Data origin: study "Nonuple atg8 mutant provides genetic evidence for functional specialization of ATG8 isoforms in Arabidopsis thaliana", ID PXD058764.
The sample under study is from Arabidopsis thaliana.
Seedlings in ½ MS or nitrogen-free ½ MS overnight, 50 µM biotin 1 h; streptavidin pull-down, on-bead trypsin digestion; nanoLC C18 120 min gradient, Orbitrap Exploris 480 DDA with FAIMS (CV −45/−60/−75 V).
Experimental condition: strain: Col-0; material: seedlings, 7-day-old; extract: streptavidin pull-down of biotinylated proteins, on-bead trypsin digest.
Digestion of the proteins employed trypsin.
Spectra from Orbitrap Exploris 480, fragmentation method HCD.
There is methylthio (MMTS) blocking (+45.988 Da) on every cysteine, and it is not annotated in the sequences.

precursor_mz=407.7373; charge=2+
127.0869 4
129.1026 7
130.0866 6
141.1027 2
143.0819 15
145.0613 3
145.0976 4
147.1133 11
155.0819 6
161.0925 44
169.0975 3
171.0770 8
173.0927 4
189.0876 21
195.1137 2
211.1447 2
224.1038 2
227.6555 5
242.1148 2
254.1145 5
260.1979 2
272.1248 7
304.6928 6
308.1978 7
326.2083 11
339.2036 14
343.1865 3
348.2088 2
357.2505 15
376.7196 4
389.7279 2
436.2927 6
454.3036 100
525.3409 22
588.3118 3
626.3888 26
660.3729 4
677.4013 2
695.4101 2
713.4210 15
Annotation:
147.1133 y1
260.1979 y2
357.2505 y3
454.3036 y4
227.6555 y4^2+
525.3409 y5
626.3888 y6
713.4210 y7
189.0876 b2
129.1026 y1-18
130.0866 y1-17
436.2927 y4-18
304.6928 y6-18^2+
695.4101 y7-18
348.2088 y7-18^2+
171.0770 b2-18
272.1248 b3-18
161.0925 a2
141.1027 AP-28 internal
145.0976 TA-28 internal
155.0819 TA-18 internal
169.0975 AP internal
173.0927 TA internal
195.1137 PP internal
211.1447 PL internal
308.1978 PPL internal
Leading candidate: TSTAPPLK, 0.99
Elemental formula: C36H63N9O12 | Theoretical neutral mass: 813.4596 Da | Bonds covered: 7 of 7 | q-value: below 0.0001 | Residues the ladder does not order: none